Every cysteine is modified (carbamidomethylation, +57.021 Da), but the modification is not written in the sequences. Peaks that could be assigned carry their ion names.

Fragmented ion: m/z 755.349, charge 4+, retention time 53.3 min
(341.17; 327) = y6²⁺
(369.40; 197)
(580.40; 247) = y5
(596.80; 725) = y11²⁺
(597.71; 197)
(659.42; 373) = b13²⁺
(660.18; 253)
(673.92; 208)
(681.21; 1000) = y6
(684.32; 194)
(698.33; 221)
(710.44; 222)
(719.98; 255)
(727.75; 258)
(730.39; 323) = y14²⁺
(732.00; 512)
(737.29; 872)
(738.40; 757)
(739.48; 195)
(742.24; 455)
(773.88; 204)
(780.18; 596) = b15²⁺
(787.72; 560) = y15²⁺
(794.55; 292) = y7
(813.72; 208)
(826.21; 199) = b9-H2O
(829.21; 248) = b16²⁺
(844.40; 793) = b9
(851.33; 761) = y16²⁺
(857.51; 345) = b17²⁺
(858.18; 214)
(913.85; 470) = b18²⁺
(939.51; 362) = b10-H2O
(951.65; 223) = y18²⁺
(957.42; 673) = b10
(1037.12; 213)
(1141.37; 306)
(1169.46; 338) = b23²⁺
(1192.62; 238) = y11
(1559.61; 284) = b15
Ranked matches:
1. LSGDDADGLLCEAQNPGLPSDVITCGESK (90%)
Mods: only the fixed ones; Elemental formula: C123H200N34O50S2; Matched intensity: 61%; Precursor neutral mass: 3017.367 Da

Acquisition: The specimen is from Verticillium longisporum. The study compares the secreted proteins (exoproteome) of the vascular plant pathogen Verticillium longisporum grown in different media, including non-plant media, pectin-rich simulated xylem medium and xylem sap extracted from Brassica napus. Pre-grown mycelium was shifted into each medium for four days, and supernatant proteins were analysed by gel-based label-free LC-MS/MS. Recorded for this sample: strain: Vl43; material: culture supernatant (exoproteome); medium: simulated xylem medium; time: 4 days in test medium after 4 days pre-culture. Protein digestion was performed with trypsin. Setup: LTQ Orbitrap Velos, CID. Fragment m/z values are accurate only to about 0.5.